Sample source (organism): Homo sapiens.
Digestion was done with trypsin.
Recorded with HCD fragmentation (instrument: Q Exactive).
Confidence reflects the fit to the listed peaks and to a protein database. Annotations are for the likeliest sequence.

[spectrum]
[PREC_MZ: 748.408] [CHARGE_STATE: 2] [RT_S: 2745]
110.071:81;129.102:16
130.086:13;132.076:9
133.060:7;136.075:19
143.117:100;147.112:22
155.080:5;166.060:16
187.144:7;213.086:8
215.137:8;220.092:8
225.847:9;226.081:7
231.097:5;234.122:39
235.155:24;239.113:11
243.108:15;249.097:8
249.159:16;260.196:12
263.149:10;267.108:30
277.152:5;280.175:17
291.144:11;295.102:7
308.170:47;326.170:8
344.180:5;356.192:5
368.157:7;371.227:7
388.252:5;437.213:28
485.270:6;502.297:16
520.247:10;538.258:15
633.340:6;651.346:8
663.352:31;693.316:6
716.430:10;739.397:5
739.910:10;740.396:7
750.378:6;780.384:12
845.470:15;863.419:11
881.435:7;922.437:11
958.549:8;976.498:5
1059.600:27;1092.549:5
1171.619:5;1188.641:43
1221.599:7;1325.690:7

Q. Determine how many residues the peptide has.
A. It contains 12 residues.

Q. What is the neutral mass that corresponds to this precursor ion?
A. 1494.801 Da [(m/z − 1.00728) × 2].

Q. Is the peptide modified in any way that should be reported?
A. Yes, report carbamidomethylation on the N-terminus.

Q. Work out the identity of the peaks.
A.
m/z 110.071: immonium H
m/z 129.102: y1-H2O
m/z 130.086: y1-NH3
m/z 143.117: a1
m/z 147.112: y1
m/z 187.144: internal-TI-CO
m/z 213.086: internal-ET-H2O
m/z 215.137: internal-TI
m/z 231.097: internal-ET
m/z 239.113: internal-HE-CO
m/z 243.108: internal-NQ
m/z 249.097: internal-HE-H2O
m/z 260.196: y2
m/z 267.108: internal-HE
m/z 280.175: a2
m/z 308.170: b2
m/z 326.170: internal-ETI-H2O
m/z 344.180: internal-ETI
m/z 356.192: internal-INQ
m/z 368.157: internal-HET
m/z 371.227: y3-NH3
m/z 388.252: y3
m/z 437.213: b3
m/z 485.270: y4-NH3
m/z 502.297: y4
m/z 520.247: b4-H2O
m/z 538.258: b4
m/z 633.340: b5-H2O
m/z 651.346: b5
m/z 663.352: y11^2
m/z 716.430: y6
m/z 739.397: precursor-H2O^2
m/z 780.384: b6
m/z 845.470: y7
m/z 863.419: b7-H2O
m/z 881.435: b7
m/z 958.549: y8
m/z 976.498: b8-H2O
m/z 1059.600: y9
m/z 1171.619: y10-NH3
m/z 1188.641: y10
m/z 1325.690: y11

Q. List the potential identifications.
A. [+57.0215]-IHETIETINQLK (85%)

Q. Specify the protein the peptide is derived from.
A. SWI/SNF-related matrix-associated actin-dependent regulator of chromatin subfamily D member 1 (SMARCD1, Q96GM5), residues 424 to 435.